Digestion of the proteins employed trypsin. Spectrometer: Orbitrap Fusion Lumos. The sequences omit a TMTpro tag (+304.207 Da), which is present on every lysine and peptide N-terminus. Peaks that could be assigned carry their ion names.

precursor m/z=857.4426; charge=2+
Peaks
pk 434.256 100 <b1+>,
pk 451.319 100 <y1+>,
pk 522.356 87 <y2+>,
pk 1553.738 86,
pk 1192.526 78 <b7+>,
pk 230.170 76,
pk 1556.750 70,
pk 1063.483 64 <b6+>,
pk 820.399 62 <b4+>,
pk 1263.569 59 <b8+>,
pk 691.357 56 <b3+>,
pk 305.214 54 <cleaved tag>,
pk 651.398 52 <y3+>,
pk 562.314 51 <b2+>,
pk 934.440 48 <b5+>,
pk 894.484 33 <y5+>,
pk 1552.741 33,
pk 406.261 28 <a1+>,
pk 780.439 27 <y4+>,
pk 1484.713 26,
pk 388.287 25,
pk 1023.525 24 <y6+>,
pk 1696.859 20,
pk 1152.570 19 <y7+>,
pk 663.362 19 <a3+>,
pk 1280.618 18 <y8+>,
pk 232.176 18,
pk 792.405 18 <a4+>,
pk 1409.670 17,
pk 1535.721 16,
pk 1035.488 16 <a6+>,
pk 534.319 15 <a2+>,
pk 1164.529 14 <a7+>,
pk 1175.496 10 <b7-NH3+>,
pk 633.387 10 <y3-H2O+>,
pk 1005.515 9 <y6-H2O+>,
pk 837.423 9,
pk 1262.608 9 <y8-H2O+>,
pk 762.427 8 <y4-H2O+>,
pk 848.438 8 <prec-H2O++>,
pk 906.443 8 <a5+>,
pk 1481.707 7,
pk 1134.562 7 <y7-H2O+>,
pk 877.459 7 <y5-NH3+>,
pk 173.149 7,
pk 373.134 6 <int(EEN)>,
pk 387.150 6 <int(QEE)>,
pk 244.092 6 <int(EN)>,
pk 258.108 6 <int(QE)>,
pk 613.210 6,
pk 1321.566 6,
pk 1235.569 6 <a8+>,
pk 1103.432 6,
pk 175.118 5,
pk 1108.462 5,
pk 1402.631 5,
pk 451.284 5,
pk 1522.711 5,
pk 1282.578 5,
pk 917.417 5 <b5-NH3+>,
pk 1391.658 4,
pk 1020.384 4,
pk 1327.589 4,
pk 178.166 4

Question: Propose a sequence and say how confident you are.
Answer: EQEENEEAK [very strong]

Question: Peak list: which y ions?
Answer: y1, y2, y3, y4, y5, y6, y7 and y8.

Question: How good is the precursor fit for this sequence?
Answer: Theory gives m/z 857.4430; the error is then -0.4 ppm.